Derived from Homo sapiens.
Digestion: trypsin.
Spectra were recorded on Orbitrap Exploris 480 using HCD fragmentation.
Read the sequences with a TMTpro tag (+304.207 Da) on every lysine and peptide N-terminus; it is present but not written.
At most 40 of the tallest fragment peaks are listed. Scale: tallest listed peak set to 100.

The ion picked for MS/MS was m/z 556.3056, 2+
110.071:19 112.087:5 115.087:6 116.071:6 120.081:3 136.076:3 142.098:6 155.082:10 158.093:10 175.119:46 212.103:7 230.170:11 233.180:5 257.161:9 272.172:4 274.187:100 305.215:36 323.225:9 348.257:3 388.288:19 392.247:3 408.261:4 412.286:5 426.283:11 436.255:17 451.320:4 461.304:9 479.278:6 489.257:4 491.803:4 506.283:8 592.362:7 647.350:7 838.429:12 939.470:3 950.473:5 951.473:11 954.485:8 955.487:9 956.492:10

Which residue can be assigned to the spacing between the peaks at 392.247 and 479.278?
The residue matching the gap of 87.031 is serine (S), residue mass 87.032.

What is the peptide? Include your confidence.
{"SSIMDVR": 0.99}

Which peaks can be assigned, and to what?
Imm-R-NH3	112.09
y1-NH3+	158.09
y1+	175.12
y2-NH3+	257.16
y2+	274.19
intact tag	305.22
b1+	392.25
b2+	479.28
b3+	592.36
b5+	838.43

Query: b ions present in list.
b1, b2, b3 and b5.

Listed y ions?
y1 and y2.